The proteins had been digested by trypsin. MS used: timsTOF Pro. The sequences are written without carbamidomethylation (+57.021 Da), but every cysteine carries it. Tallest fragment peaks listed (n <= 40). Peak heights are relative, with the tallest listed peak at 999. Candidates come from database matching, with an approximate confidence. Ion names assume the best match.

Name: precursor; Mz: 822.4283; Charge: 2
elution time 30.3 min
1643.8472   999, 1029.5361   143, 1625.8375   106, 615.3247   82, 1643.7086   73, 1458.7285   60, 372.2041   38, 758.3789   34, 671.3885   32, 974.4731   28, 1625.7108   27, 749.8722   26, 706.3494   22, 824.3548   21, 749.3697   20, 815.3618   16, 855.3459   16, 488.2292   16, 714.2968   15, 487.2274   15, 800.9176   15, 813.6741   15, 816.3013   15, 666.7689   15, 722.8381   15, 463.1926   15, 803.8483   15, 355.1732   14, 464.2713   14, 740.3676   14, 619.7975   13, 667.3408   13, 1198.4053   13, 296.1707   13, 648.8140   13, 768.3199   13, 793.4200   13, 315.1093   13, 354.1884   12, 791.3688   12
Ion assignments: 1643.8472 = precursor+ | 1029.5361 = y9+ | 615.3247 = b5+ | 1458.7285 = y12+ | 372.2041 = b3+ | 974.4731 = b8+ | 749.8722 = b13++ isotope | 749.3697 = b13++ | 487.2274 = b4+ | 355.1732 = b3-NH3+ | 740.3676 = b13-H2O++ | 354.1884 = b3-H2O+
Best candidate: GKWDKPFDATLTHK
Posterior probability: 0.90
Chemical formula: C76H114N20O21; Theoretical neutral mass: 1642.8467 Da; Explained intensity: 70%; Bond coverage: 6 of 13; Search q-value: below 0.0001; Measured neutral mass: 1642.842 Da